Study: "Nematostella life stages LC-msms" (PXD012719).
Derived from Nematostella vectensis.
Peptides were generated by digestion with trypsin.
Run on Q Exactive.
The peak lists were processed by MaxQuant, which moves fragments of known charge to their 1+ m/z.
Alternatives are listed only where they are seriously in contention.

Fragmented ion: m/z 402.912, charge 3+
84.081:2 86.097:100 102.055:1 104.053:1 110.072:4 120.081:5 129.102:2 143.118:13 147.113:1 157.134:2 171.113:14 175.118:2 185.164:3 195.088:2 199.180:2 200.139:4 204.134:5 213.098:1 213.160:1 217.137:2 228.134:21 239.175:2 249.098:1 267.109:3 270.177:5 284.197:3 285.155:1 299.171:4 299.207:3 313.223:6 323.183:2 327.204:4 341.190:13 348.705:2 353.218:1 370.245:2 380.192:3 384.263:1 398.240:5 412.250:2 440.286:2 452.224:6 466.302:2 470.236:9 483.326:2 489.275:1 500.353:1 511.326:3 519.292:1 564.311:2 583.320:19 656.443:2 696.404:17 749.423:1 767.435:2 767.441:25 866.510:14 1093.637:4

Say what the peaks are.
imm(L/I) = 86.097, y7 = 767.441, b3 = 228.134, y5 = 583.320, y6 = 696.404, b2 = 171.113, y8 = 866.510, y3 = 341.190, a2 = 143.118, y4 = 470.236, y4-H2O = 452.224, y2 = 204.134, imm(H) = 110.072, a3 = 200.139, y11 = 1093.637, y9^3 = 327.204, int. EH = 267.109, b6 = 511.326, int. IV-CO = 185.164, int. IVA = 284.197, int. IEH = 380.192, y6^2 = 348.705, imm(K-NH3) = 84.081, a6 = 483.326, int. HG = 195.088, y1-H2O = 129.102, b5 = 440.286, y3-H2O = 323.183, y7-H2O = 749.423, int. EH-H2O = 249.098, imm(E) = 102.055, int. IV = 213.160, y1 = 147.113

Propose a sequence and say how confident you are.
1. LGGIVALIEHGK: very high